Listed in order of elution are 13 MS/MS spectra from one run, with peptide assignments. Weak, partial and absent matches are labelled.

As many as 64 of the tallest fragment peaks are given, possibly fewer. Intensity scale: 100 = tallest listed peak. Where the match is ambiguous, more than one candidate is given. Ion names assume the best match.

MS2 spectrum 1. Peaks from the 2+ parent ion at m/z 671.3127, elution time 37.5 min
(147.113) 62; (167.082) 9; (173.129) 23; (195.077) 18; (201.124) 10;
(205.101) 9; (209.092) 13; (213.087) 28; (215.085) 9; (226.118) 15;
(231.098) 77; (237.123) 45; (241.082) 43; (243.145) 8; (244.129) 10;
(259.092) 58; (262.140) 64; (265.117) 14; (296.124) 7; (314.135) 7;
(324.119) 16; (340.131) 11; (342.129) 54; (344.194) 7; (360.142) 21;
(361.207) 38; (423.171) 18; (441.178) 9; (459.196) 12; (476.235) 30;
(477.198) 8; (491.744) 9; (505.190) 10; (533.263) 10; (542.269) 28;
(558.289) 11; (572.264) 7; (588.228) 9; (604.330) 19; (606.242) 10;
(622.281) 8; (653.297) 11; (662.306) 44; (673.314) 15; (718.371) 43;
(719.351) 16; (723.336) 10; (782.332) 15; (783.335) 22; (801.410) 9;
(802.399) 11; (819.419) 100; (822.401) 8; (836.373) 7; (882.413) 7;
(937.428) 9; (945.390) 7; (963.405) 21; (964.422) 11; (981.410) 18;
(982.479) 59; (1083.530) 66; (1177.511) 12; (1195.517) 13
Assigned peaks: 147.113 y1 +K; 262.140 y2 +D; 361.207 y3 +V; 476.235 y4 +D; 604.330 y5 +K; 718.371 y6 +N; 819.419 y7 +T; 982.479 y8 +Y; 491.744 y8++; 1083.530 y9 +T; 542.269 y9++; 259.092 b2 +EE; 360.142 b3 +T; 981.410 b8; 1195.517 b10 +VD; 244.129 y2-H2O; 801.410 y7-H2O; 802.399 y7-NH3; 533.263 y9-H2O++; 241.082 b2-H2O; 342.129 b3-H2O; 505.190 b4-H2O; 606.242 b5-H2O; 963.405 b8-H2O; 231.098 a2; 662.306 precursor-H2O++; 237.123 int. TY-CO; 243.145 int. NK; 265.117 int. TY; 344.194 int. TNK
Proposed peptides:
- EETYTNKDVDK (0.99)
Matched intensity: 71%

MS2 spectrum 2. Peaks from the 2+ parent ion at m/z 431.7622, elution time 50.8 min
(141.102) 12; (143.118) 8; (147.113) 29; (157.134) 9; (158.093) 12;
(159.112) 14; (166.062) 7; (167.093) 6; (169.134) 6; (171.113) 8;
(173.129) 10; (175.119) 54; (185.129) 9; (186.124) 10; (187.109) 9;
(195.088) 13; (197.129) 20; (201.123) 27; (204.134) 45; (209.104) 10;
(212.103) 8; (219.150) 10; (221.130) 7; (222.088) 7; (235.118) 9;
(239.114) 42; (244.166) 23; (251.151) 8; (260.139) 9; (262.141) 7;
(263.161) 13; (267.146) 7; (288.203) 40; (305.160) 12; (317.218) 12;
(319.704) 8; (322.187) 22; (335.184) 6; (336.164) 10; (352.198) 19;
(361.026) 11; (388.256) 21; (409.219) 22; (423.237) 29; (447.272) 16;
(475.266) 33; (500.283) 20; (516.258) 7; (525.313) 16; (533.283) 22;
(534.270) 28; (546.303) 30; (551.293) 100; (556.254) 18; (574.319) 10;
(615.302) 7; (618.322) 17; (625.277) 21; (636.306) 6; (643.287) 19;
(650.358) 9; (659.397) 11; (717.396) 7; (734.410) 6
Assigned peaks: 147.113 y1 +K; 204.134 y2 +G; 317.218 y3 +I; 388.256 y4 +A; 525.313 y5 +H; 263.161 y5++; 319.704 y6++ +L; 475.266 b4; 546.303 b5 +A; 186.124 y2-H2O; 187.109 y2-NH3; 197.129 a2; 447.272 a4; 322.187 int. LHA
Proposed peptides:
- [-18.0106]-EILHAIGK (0.70)

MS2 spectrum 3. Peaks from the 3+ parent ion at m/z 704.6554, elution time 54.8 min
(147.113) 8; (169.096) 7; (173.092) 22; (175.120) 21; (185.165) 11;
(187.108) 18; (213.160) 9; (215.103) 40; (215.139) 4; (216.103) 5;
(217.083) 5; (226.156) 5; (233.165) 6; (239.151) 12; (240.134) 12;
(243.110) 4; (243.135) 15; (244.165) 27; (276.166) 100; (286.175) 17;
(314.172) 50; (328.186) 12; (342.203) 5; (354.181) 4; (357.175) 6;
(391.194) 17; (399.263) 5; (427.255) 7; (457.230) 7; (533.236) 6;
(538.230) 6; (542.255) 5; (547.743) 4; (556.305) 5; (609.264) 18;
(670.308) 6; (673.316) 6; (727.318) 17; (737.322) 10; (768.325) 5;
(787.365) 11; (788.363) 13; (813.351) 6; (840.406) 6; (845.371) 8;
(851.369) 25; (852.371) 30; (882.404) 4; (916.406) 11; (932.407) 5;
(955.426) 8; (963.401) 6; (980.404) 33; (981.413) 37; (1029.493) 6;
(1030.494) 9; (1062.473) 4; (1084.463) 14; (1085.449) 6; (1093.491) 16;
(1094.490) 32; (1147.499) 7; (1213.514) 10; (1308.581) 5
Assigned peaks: 147.113 y1 +K; 244.165 y2 +P; 187.108 y3++ +E; 533.236 y4 +C[+57.0215]; 670.308 y5 +H; 727.318 y6 +G; 840.406 y7 +L; 955.426 y8 +D; 1084.463 y9 +E; 1213.514 y10 +E; 813.351 y14++; 226.156 y2-H2O; 1308.581 y11-H2O; 239.151 b2-H2O; 240.134 b2-NH3; 354.181 b3-NH3; 768.325 b7-NH3
Proposed peptides:
- QKNN[+0.9840]GQNLEEDLGHC[+57.0215]EPK via the M+1 peak (0.75)
- QKN[+0.9840]NGQNLEEDLGHC[+57.0215]EPK via the M+1 peak (0.05)
- QKNNGQN[+0.9840]LEEDLGHC[+57.0215]EPK via the M+1 peak (0.05)

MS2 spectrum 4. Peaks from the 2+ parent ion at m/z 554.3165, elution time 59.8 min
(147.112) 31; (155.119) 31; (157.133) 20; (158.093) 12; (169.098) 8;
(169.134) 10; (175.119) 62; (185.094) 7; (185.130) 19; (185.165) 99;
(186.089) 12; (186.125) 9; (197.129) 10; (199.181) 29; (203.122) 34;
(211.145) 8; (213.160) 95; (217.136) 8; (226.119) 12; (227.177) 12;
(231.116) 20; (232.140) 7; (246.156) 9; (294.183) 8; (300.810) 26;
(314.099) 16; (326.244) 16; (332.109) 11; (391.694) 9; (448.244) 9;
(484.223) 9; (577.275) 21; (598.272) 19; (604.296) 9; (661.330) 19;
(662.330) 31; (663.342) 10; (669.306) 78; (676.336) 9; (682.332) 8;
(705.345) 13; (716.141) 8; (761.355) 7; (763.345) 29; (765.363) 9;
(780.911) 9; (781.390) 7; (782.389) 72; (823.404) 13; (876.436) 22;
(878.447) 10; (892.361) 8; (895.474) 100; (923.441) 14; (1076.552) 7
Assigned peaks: 175.119 y1 +R; 484.223 y4 +HGD; 598.272 y5 +N; 669.306 y6 +A; 782.389 y7 +I; 391.694 y7++; 895.474 y8 +I; 448.244 y8++; 213.160 b2 +VI; 326.244 b3 +I; 158.093 y1-NH3; 765.363 y7-NH3; 878.447 y8-NH3; 185.165 a2; 157.133 int. IA-CO; 185.130 int. IA; 186.089 int. AN; 199.181 int. II-CO; 227.177 int. II
Proposed peptides:
- VIIIANHGDR (0.99)
Matched intensity: 58%

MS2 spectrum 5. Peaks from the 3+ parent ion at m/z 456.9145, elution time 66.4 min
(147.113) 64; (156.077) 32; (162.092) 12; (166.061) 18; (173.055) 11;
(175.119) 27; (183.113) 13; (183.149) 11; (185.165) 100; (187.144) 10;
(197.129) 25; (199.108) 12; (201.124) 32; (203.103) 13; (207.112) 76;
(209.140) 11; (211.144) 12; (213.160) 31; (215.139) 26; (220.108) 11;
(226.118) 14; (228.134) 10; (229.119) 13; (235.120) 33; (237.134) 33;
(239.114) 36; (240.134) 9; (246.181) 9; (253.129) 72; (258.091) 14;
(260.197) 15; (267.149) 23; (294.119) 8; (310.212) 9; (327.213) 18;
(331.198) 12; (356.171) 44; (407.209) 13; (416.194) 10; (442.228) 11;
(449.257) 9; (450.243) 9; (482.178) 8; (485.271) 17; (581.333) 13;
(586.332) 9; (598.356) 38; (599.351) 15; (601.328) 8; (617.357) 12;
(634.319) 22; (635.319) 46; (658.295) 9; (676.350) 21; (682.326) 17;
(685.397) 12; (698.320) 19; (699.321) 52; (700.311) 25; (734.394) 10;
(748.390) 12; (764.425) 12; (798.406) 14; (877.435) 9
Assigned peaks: 156.077 y1 +H; 253.129 y2 +P; 416.194 y3 +Y; 658.295 y5 +NQ; 485.271 b4; 598.356 b5 +I; 235.120 y2-H2O; 240.134 b2-NH3; 581.333 b5-NH3
Proposed peptides:
- KQVEILNQYPH (0.90)
Matched intensity: 17%

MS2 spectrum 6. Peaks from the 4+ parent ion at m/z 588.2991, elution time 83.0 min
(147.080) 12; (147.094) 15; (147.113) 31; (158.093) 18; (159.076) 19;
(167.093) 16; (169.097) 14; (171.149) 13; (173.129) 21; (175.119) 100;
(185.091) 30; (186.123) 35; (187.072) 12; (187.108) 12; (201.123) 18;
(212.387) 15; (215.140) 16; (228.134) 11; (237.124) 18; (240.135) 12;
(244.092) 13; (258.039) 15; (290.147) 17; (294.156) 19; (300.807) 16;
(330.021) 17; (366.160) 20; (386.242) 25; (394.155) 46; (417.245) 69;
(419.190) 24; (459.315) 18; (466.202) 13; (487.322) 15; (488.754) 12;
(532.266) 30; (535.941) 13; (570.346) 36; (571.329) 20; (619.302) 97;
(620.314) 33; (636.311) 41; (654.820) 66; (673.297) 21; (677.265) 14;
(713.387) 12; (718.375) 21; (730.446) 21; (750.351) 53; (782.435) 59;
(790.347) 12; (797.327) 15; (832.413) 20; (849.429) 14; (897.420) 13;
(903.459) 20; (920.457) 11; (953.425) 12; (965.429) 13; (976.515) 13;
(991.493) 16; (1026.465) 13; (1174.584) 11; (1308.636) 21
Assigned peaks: 175.119 y1 +R; 290.147 y2 +D; 419.190 y3 +E; 532.266 y4 +I; 619.302 y5 +S; 718.375 y6 +V; 832.413 y7 +N; 903.459 y8 +A; 1174.584 y11 +DGV; 294.156 b2 +H[+57.0215]V; 466.202 b4 +GD; 636.311 b6 +LG; 750.351 b7 +N; 849.429 b8 +V; 920.457 b9 +A; 991.493 b10 +A; 158.093 y1-NH3; 167.093 a1; 228.134 int. GVA
Proposed peptides:
- H[+57.0215]VGDLGNVAAGKDGVANVSIEDR (0.35)
- [+57.0215]-HVGDLGNVAAGKDGVANVSIEDR (0.35)
The peaks do not settle the modification site.

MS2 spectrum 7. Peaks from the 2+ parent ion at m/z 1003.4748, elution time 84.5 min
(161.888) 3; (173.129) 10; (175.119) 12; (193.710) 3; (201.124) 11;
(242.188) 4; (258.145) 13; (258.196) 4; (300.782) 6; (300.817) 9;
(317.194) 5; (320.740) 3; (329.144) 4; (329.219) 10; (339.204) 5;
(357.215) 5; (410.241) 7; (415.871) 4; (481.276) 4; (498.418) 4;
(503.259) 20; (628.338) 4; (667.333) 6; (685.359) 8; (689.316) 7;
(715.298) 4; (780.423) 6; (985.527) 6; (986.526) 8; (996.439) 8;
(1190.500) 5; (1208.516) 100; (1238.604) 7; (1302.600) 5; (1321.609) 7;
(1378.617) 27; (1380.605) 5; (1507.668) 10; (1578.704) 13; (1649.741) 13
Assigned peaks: 175.119 y1 +R; 317.194 y3 +AA; 503.259 y5 +GE; 689.316 y7 +AD; 1208.516 y11; 1321.609 y12 +I; 1378.617 y13 +G; 1507.668 y14 +E; 1578.704 y15 +A; 1649.741 y16 +A; 201.124 b2 +SL; 258.145 b3 +G; 357.215 b4 +V; 628.338 b7 +AAE; 685.359 b8 +G; 1190.500 y11-H2O; 339.204 b4-H2O; 410.241 b5-H2O; 481.276 b6-H2O; 667.333 b8-H2O; 780.423 b9-H2O; 173.129 a2; 329.219 a4; 329.144 int. AAEG
Proposed peptides:
- SLGVAAEGIP[+15.9949]DQYADGEAAR (0.30)

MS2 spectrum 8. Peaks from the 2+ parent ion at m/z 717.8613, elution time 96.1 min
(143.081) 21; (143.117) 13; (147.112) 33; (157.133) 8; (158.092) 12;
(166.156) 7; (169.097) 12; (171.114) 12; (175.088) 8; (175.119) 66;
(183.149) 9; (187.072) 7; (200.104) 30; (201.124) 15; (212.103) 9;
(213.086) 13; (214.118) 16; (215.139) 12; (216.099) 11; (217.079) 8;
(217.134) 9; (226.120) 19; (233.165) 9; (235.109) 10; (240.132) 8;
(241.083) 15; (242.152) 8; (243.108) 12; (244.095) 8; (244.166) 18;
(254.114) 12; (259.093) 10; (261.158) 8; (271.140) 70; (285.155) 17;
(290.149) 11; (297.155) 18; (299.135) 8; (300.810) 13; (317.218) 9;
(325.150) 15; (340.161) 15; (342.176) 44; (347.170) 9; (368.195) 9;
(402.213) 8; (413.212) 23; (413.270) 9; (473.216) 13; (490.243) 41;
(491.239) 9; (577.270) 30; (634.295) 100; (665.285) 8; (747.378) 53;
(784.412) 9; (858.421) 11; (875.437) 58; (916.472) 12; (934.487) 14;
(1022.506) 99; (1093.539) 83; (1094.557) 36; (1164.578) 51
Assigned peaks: 175.119 y1 +R; 490.243 y3 +PW[+31.9898]; 577.270 y4 +S; 634.295 y5 +G; 747.378 y6 +L; 875.437 y7 +Q; 1022.506 y8 +F; 1093.539 y9 +A; 1164.578 y10 +A; 143.081 b2 +AA; 271.140 b3 +Q; 342.176 b4 +A; 413.212 b5 +A; 158.092 y1-NH3; 473.216 y3-NH3; 254.114 b3-NH3; 325.150 b4-NH3; 143.117 int. LG-CO; 171.114 int. LG; 200.104 int. AQ; 242.152 int. QL; 290.149 int. AAF; 347.170 int. AFQ
Proposed peptides:
- AAQAAFQLGSPW[+31.9898]R (0.90)
Matched intensity: 64%

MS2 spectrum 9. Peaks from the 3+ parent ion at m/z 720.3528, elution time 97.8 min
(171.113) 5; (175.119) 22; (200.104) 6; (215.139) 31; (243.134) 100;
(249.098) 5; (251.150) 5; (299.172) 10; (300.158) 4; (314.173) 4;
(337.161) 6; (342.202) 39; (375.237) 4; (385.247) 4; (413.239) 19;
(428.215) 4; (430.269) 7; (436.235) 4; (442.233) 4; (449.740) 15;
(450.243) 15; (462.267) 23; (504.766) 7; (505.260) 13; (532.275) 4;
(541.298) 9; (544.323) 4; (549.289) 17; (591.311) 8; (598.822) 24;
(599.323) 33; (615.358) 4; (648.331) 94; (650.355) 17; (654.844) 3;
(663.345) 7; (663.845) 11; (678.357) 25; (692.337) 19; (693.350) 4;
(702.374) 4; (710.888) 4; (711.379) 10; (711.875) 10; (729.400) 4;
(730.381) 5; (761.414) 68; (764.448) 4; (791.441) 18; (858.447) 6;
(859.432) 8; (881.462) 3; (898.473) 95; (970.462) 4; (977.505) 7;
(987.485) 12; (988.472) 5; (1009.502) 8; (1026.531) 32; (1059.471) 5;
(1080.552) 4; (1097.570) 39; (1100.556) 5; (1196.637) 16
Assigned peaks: 175.119 y1 +R; 430.269 y4 +ALA; 544.323 y5 +N; 615.358 y6 +A; 730.381 y7 +N[+0.9840]; 859.432 y8 +E; 987.485 y9 +Q; 1100.556 y10 +I; 1059.471 b10; 970.462 y9-NH3
Proposed peptides:
- ISDQC[+57.0215]PSSLAIQEN[+0.9840]ANALAR (0.65)
- ISDQC[+57.0215]PSSLAIQ[+0.9840]ENANALAR (0.20)
The peaks do not settle the modification site.

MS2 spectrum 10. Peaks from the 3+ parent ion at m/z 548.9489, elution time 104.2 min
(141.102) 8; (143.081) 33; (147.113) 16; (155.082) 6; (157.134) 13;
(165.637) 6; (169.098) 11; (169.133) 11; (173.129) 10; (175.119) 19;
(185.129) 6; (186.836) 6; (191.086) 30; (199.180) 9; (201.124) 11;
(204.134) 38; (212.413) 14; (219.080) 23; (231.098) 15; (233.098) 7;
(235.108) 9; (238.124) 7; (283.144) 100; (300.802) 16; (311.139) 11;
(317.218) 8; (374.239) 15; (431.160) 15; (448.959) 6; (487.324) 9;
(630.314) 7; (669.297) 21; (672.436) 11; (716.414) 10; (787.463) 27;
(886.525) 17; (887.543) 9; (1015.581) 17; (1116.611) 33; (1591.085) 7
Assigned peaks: 147.113 y1 +K; 204.134 y2 +G; 317.218 y3 +I; 374.239 y4 +G; 487.324 y5 +L; 672.436 y6 +K[+57.0215]; 787.463 y7 +D; 886.525 y8 +V; 1015.581 y9 +E; 311.139 b2 +YF; 283.144 a2; 191.086 int. SM-CO; 219.080 int. SM; 231.098 int. TE; 235.108 int. FS
Proposed peptides:
- YFSMTEVDK[+57.0215]LGIGK (0.75)

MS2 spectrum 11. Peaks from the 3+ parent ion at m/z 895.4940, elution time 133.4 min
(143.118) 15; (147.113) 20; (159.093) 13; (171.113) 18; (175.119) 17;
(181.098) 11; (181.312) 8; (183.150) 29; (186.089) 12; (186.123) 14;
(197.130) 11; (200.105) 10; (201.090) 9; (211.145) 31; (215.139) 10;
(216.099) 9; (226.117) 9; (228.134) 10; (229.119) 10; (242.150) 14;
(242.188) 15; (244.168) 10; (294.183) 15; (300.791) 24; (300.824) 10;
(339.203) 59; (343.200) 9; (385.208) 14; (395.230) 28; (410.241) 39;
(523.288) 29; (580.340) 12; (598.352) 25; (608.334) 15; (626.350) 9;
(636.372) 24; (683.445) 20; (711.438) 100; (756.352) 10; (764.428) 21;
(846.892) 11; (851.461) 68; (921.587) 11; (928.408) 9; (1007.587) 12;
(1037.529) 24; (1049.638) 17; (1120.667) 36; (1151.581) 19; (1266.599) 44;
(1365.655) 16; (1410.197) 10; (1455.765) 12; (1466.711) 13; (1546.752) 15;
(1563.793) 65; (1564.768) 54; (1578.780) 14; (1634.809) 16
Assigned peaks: 147.113 y1 +K; 294.183 y2 +F; 395.230 y3 +T; 523.288 y4 +Q; 636.372 y5 +I; 764.428 y6 +Q; 851.461 y7 +S; 1037.529 y8 +W; 1151.581 y9 +N; 1266.599 y10 +D; 1365.655 y11 +V; 1466.711 y12 +T; 1563.793 y13 +P; 1634.809 y14 +A; 242.188 b2 +LK; 598.352 b6; 711.438 b7 +I; 921.587 b9 +PL; 1049.638 b10 +Q; 1120.667 b11 +A; 1546.752 y13-NH3; 580.340 b6-H2O; 683.445 a7; 143.118 int. VA-CO; 171.113 int. VA; 183.150 int. IP-CO; 200.105 int. QA; 211.145 int. IP; 216.099 int. SQ; 228.134 int. VAG; 229.119 int. EV; 242.150 int. LQ; 339.203 int. PLQ; 343.200 int. IQT; 410.241 int. PLQA; 159.093 Imm-W
Proposed peptides:
- LKEVAGIPLQAPTVDNWSQIQTFK via the M+1 peak (0.90)
Matched intensity: 74%

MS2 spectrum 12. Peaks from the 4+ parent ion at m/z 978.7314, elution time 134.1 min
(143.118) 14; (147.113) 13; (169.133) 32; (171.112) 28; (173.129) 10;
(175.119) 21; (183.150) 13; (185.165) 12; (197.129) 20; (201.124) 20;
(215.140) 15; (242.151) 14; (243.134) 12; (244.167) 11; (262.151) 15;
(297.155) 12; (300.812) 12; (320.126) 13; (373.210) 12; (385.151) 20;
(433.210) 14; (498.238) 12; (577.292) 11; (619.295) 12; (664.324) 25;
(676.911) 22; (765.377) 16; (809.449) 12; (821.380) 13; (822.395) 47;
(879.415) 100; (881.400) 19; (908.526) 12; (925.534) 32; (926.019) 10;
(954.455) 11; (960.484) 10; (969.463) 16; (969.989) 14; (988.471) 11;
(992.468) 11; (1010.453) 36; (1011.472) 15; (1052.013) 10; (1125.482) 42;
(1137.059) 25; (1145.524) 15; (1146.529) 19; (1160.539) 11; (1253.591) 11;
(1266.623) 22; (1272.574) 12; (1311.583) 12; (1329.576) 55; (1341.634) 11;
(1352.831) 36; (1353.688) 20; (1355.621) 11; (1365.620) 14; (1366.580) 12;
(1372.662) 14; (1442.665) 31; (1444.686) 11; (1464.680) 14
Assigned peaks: 175.119 y1 +R; 262.151 y2 +S; 577.292 y5 +TDV; 664.324 y6 +S; 765.377 y7 +T; 822.395 y8 +G; 879.415 y9 +G; 1010.453 y10 +M; 1125.482 y11 +D; 1329.576 y13 +GF; 1442.665 y14 +I; 171.112 b2 +AV; 809.449 b10; 908.526 b11 +V; 1137.059 b24++; 1311.583 y13-H2O; 1253.591 y24-H2O++; 1464.680 y28-H2O++; 143.118 a2; 169.133 int. PV-CO; 173.129 int. LS-CO; 197.129 int. PV; 201.124 int. LS; 215.140 int. LE-CO; 243.134 int. LE; 320.126 int. GFD; 433.210 int. IGFD
Proposed peptides:
- AVLSGPAGGVVGYSATTYHLEGGQPVIGFDMGGTSTDVSR via the M+1 peak (0.90)
Matched intensity: 55%

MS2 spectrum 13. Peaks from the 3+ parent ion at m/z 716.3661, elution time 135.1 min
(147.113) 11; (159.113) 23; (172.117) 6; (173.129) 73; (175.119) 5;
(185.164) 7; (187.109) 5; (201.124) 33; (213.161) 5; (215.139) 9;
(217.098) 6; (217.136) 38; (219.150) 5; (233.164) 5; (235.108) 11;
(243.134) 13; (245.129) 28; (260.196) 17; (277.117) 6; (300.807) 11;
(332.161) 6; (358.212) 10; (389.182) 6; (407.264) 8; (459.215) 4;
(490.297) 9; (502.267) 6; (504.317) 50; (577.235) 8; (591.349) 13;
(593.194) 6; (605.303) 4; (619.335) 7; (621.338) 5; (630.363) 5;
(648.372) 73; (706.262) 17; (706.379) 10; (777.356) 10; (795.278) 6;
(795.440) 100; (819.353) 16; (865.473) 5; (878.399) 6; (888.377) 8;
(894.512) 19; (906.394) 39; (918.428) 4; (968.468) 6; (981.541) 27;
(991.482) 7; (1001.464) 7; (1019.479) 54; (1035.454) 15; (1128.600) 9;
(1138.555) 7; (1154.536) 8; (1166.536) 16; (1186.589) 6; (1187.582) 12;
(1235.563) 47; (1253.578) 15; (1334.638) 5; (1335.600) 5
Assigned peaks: 147.113 y1 +K; 260.196 y2 +L; 407.264 y3 +F; 504.317 y4 +P; 591.349 y5 +S; 648.372 y6 +G; 795.440 y7 +F; 894.512 y8 +V; 981.541 y9 +S; 1128.600 y10 +F; 201.124 b2 +TV; 605.303 b6; 777.356 b8 +GD; 389.182 b8++; 906.394 b9 +E; 1019.479 b10 +L; 1166.536 b11 +F; 1253.578 b12 +S; 630.363 y6-H2O; 888.377 b9-H2O; 1001.464 b10-H2O; 1235.563 b12-H2O; 1334.638 b13-H2O; 173.129 a2; 878.399 a9; 991.482 a10; 1138.555 a11; 159.113 int. SV-CO; 185.164 int. VI-CO; 187.109 int. SV; 213.161 int. VI; 215.139 int. EL-CO; 217.098 int. FS-H2O; 235.108 int. FS; 243.134 int. EL; 245.129 int. PF; 332.161 int. SPF; 358.212 int. PFL
Proposed peptides:
- TVIGD[-18.0106]HGDELFSVFGSPFLK (0.35)
- TVIGD[-18.0106]HGDEIFSVFGSPFLK (0.35)
- TVIGDHGD[-18.0106]ELFSVFGSPFLK (0.15)

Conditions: Organism(s): Rattus norvegicus. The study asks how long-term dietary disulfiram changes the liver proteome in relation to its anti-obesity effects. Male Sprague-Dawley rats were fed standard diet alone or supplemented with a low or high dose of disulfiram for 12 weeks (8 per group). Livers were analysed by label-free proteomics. Sample details: strain: Sprague-Dawley; material: liver; treatment: none (standard diet alone); dose: 0 mg/kg body weight; medium: standard diet; time: 12 weeks. The proteins had been digested by trypsin. The mass spectrometer used was Q Exactive, with HCD as the fragmentation method.